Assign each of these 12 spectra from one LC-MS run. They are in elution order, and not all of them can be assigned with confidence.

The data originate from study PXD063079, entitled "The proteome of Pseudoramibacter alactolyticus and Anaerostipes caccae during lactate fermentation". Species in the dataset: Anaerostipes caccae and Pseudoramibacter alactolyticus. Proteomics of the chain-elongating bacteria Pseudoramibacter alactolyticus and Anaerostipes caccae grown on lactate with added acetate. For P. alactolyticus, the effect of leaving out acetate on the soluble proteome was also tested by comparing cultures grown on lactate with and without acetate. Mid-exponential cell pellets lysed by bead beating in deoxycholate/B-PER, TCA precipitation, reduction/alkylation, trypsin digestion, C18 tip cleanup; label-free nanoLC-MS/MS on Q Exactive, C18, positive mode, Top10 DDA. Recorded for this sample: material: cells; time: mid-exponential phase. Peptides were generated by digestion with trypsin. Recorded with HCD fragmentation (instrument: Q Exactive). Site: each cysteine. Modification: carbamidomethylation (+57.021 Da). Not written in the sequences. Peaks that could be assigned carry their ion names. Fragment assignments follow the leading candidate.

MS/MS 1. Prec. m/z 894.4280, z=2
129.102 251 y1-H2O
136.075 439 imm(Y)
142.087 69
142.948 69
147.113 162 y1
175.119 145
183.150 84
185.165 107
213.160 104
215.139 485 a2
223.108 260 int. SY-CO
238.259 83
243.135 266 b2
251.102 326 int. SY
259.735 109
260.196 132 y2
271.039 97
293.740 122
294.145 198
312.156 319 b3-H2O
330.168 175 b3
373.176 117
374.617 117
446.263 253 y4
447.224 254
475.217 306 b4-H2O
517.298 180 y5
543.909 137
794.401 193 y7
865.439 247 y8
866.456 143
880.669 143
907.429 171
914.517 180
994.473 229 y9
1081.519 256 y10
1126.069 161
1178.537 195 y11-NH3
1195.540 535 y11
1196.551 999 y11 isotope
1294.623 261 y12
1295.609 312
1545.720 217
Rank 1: EISYVNSEAYNAGELK with an M+1 precursor (confidence 55%); EISYVN[+0.9840]SEAYNAGELK (confidence 35%)
Deamidation and a 13C precursor both add about 1 Da.

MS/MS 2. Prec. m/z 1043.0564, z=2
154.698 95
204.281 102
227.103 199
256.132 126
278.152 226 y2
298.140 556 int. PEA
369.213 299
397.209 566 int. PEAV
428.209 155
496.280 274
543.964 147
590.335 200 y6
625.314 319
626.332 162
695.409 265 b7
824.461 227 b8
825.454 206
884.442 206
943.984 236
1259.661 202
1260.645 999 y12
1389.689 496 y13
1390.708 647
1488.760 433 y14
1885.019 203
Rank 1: AKPEAVVEPLTTEEAAAVMK with an M+1 precursor (confidence 90%)

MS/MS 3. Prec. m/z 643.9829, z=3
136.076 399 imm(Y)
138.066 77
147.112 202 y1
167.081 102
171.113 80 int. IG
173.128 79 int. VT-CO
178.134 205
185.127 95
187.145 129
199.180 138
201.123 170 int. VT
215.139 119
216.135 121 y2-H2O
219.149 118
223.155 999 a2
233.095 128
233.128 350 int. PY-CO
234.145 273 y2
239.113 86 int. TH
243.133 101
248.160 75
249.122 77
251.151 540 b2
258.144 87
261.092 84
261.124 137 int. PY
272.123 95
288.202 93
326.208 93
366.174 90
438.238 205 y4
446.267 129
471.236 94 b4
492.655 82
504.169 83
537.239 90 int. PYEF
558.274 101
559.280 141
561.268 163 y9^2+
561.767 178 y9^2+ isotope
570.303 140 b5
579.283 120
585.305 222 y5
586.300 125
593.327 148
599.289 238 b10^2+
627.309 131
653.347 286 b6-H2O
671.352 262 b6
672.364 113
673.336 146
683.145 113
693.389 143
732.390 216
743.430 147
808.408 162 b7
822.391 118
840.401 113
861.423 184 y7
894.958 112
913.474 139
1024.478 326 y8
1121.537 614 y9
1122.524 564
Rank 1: HIGYVTHPYEFFGFSK with an M+1 precursor (confidence 99%)

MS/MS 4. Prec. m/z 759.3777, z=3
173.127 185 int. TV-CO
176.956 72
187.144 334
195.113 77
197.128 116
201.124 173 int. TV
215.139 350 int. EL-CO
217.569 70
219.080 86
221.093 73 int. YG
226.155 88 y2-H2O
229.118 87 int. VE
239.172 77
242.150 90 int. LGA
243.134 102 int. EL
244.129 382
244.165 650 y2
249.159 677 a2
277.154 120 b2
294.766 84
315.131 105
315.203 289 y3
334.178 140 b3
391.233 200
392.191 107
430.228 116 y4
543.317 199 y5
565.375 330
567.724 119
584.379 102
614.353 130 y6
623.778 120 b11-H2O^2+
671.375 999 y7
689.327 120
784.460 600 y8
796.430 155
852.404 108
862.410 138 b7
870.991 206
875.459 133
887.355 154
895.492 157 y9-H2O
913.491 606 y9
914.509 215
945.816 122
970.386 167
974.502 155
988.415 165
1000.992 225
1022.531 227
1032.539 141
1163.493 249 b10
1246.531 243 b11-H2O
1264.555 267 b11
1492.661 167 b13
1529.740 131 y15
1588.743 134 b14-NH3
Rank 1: IYGYLHDN[+0.9840]GETVELGALDAPK (confidence 95%)

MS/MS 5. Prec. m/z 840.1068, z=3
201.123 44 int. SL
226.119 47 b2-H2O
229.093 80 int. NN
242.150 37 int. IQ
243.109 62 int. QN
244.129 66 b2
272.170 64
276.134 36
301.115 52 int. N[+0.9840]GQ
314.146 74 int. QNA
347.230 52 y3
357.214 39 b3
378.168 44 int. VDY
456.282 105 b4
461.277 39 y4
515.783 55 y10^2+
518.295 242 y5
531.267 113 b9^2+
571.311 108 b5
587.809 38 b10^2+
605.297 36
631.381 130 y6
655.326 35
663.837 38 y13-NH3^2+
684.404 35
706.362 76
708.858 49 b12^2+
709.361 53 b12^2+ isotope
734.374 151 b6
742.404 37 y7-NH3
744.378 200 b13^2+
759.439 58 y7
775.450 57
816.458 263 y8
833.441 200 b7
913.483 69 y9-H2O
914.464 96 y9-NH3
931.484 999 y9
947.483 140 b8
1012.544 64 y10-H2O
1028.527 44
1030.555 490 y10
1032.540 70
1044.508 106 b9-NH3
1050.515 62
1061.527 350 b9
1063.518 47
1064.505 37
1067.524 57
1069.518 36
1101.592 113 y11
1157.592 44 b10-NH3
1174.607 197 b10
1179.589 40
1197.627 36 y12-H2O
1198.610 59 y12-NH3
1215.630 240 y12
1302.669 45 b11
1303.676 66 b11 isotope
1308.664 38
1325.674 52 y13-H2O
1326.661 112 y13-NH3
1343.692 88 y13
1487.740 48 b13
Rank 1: KDLVDYVNNIQNAVN[+0.9840]GQIGNSLK with an M+1 precursor (confidence 90%)

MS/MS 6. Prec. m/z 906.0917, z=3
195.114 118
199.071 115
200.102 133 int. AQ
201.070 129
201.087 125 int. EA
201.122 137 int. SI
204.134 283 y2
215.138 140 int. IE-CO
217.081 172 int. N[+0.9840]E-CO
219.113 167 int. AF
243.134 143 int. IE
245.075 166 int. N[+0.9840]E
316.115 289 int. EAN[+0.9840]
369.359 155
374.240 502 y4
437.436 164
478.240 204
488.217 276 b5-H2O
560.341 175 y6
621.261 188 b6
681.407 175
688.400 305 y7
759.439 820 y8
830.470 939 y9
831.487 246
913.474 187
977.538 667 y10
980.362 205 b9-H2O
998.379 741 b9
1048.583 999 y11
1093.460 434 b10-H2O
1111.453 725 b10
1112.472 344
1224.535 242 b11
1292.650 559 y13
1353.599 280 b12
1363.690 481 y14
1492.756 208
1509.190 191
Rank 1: TGM[+15.9949]SIDDFDLIEAN[+0.9840]EAFAAQSVAVGK (confidence 98%)

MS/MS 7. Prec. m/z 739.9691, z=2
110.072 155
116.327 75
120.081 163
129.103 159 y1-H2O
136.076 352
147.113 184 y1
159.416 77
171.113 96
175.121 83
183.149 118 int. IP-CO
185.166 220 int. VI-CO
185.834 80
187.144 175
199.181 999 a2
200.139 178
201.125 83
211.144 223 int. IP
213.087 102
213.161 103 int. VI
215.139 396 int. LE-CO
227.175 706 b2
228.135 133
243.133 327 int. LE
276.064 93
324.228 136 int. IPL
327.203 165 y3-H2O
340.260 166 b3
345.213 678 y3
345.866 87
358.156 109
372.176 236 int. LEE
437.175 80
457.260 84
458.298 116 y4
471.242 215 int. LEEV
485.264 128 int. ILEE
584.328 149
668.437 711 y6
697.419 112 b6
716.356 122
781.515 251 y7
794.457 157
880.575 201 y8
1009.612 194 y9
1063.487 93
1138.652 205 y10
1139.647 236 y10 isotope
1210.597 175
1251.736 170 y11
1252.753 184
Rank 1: LILEEVIPLLPTK with an M+1 precursor (confidence 99%)

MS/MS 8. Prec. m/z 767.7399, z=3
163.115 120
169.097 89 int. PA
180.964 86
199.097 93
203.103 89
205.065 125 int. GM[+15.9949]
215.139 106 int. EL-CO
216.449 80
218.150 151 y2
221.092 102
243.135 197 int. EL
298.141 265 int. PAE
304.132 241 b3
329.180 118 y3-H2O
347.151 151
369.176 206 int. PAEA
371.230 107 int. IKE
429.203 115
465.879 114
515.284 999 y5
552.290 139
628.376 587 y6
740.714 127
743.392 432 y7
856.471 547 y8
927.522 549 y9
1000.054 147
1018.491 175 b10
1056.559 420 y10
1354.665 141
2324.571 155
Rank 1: VGM[+15.9949]GAESIKELLEAIDLPAEAK with an M+1 precursor (confidence 90%)

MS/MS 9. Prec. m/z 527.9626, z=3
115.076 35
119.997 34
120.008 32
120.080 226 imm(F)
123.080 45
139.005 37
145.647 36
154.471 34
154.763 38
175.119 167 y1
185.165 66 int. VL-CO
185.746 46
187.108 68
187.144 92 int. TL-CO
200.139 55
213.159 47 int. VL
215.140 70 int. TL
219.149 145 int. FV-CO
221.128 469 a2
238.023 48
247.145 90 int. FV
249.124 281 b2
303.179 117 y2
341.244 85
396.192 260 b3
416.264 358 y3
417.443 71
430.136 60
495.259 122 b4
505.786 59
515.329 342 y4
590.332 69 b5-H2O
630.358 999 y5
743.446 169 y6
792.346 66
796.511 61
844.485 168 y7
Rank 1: TFFVLETLDVLQR with an M+1 precursor (confidence 99%)

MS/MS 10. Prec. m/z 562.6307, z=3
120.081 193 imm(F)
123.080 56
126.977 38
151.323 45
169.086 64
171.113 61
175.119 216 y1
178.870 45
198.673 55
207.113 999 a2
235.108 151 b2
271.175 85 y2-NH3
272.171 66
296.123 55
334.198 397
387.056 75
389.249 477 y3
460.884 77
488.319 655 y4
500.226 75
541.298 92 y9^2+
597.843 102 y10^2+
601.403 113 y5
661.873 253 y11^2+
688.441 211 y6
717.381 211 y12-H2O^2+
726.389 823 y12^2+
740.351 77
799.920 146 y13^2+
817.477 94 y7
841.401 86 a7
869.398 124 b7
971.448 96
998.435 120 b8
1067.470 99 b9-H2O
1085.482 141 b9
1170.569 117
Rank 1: SFEQLLEESLVTIR and a sodium ion in place of a proton (+21.982 Da), position not fixed by the fragments (confidence 90%)

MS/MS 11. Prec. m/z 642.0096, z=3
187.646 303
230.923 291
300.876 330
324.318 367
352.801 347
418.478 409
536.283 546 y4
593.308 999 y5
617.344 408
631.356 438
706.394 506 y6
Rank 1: ILFNEIIMQDLGFVDR with an M+1 precursor (confidence 60%)

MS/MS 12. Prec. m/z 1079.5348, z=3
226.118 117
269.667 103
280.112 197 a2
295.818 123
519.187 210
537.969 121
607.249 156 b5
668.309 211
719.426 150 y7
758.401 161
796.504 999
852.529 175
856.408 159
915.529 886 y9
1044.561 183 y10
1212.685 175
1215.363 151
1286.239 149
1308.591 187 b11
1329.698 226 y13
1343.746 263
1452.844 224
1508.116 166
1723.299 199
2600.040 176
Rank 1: CFIDAIEKDTDTPLGVMDGLEPVLM[+15.9949]GLAAK with an M+1 precursor (confidence 55%)